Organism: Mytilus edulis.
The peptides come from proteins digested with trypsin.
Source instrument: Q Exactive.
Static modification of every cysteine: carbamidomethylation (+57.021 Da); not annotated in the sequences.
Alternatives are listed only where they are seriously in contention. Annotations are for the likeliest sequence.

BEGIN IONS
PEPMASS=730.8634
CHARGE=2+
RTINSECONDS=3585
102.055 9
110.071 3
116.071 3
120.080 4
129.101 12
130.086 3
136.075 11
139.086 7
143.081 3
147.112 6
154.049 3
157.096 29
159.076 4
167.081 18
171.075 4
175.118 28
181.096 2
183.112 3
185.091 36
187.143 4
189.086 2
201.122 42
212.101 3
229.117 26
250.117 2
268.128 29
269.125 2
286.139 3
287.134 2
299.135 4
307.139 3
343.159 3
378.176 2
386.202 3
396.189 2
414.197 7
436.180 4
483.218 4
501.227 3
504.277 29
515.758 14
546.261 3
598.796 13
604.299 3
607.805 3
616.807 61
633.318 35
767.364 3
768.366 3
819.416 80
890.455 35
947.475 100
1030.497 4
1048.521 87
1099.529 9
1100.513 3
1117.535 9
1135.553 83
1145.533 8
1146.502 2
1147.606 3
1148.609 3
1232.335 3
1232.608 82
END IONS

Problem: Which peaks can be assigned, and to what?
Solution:
175.118 y(1) +R
504.277 y(4) +SLE
633.318 y(5) +E
819.416 y(7) +SV
890.455 y(8) +A
947.475 y(9) +G
1048.521 y(10) +T
1135.553 y(11) +S
1232.608 y(12) +P
616.807 y(12)(2+)
229.117 b(2) +VE
287.134 y(2)-NH3
515.758 y(10)-H2O(2+)
1117.535 y(11)-H2O
607.805 y(12)-H2O(2+)
201.122 a(2)
157.096 int PS-CO
159.076 int TG
167.081 int PS-H2O
171.075 int ST-H2O
185.091 int PS
189.086 int ST
268.128 int PST-H2O
286.139 int PST
343.159 int PSTG
414.197 int PSTGA
501.227 int PSTGAS
102.055 imm E

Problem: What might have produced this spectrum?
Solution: VEPSTGASVESLER
Estimated confidence: 0.99